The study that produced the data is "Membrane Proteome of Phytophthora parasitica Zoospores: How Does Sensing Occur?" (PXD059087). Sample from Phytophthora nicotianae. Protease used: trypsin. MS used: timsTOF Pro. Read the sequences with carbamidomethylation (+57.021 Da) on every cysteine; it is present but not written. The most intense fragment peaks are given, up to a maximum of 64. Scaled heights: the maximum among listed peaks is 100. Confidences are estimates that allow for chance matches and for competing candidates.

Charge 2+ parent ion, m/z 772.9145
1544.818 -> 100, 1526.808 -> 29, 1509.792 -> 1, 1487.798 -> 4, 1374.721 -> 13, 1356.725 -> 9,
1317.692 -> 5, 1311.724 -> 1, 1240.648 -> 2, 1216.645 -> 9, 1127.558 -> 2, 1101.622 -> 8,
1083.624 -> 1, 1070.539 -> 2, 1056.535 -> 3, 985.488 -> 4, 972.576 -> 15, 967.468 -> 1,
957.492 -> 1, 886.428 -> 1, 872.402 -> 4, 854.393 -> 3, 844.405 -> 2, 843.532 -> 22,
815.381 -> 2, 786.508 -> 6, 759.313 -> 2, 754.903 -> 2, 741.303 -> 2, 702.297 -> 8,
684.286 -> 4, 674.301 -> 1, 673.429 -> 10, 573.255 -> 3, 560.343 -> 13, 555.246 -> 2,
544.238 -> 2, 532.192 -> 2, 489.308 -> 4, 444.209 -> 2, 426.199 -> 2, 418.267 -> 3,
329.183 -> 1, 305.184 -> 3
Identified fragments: y3 (305.184), b4 (329.183), y4 (418.267), b5-H2O (426.199), b5 (444.209), y5 (489.308), b6-H2O (555.246), y6 (560.343), b6 (573.255), y7 (673.429), a7 (674.301), b7-H2O (684.286), b7 (702.297), b8-H2O (741.303), b8 (759.313), y8 (786.508), y9 (843.532), a9 (844.405), b9-H2O (854.393), b9 (872.402), a10 (957.492), b10-H2O (967.468), y10 (972.576), b10 (985.488), b11 (1056.535), y11 (1101.622), b12 (1127.558), y12 (1216.645), b13 (1240.648), y13 (1317.692), y14 (1374.721), y15 (1487.798), prec (1544.818)
Proposed sequence: GLGTDEEGLIAALGTK
Probability: 99%
Other candidates: none in contention
Modified residues: none
Explained intensity: 83%
Cleavages seen: 13 of 15
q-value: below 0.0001
Neutral mass: 1543.814 Da